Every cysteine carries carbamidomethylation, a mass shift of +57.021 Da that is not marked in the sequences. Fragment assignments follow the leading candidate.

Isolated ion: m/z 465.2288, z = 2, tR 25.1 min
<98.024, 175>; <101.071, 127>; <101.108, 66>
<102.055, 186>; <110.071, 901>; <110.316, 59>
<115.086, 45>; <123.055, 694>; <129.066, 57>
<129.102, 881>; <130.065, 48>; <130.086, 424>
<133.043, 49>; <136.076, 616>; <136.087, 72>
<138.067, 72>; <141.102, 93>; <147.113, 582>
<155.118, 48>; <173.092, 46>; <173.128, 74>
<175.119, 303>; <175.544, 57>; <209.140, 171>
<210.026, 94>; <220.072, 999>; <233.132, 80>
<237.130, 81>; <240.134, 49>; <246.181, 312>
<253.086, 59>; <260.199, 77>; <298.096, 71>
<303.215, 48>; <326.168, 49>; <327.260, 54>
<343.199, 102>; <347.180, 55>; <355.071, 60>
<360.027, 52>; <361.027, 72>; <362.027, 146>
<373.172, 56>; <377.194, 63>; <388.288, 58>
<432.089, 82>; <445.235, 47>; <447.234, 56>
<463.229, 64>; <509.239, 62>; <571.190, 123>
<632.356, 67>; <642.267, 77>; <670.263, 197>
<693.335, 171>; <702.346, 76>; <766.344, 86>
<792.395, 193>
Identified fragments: 147.113 -> y1 +K; 260.199 -> y2 +L; 632.356 -> y6; 792.395 -> y7 +C; 298.096 -> b2 +HC; 571.190 -> b5 +DTG; 670.263 -> b6 +V; 129.102 -> y1-H2O; 130.086 -> y1-NH3; 642.267 -> a6; 373.172 -> internal-DTGV; 101.108 -> imm K; 110.071 -> imm H; 133.043 -> imm C(cam)
First choice: HCDTGVLK, firm
PTMs: only the fixed ones
Formula: C38H64N12O13S
Monoisotopic mass: 928.4437 Da
Precursor error: -0.6 ppm
Intensity explained: 38%
Cleavages seen: 5 of 7
Source protein: DNA primase large subunit (101743127, A0A8R1WPB8)
Protein positions: 392-399
Protein's organism: Bombyx mori
Measured neutral mass: 928.443 Da

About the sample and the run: This sample is of Bombyx mori origin. Experimental condition: material: whole animal; time: egg, freshly laid (white); stage: egg. Proteolysis was carried out with trypsin. MS instrument: Orbitrap Exploris 480 | fragmentation: HCD.